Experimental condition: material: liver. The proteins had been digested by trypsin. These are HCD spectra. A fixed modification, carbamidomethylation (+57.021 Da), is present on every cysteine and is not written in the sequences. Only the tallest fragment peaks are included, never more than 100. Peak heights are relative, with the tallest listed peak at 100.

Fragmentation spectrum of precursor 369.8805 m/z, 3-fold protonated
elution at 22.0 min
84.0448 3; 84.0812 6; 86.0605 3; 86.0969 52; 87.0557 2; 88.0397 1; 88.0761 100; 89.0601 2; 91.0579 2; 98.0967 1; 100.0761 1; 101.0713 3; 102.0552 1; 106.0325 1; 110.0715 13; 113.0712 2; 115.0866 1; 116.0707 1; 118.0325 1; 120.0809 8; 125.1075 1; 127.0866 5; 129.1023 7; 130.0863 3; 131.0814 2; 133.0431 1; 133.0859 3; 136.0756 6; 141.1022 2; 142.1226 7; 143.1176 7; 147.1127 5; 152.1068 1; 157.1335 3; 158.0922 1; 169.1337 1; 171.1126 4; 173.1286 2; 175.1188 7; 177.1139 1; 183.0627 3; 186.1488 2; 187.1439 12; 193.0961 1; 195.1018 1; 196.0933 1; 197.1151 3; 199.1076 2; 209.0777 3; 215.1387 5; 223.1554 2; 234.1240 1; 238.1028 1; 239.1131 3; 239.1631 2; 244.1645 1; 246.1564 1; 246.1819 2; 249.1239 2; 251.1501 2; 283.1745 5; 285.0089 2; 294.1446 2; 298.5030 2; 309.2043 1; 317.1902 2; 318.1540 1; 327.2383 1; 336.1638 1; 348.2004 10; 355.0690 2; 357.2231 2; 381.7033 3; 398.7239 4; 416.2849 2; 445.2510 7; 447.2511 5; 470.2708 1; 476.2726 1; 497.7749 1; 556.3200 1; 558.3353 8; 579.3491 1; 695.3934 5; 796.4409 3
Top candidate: ITPTHIQAAR
Chance of being right: 99%
Alternative assignments: none close
Modified residues: none
Monoisotopic mass: 1106.6196 Da
Error: +0.0 ppm
Matched intensity: 37%
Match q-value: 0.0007
Cleavage: one end was not made by the enzyme
Annotation: 175.12: y1, 246.16: y2, 317.19: y3, 445.25: y4, 558.34: y5, 695.39: y6, 348.20: y6++, 796.44: y7, 398.72: y7++, 447.25: y8++, 298.50: y8+++, 497.77: y9++, 215.14: b2, 158.09: y1-NH3, 187.14: a2, 318.15: internal PTH-H2O, 336.16: internal PTH, 84.04: imm. Q-NH3, 86.10: imm. L/I, 101.07: imm. Q, 110.07: imm. H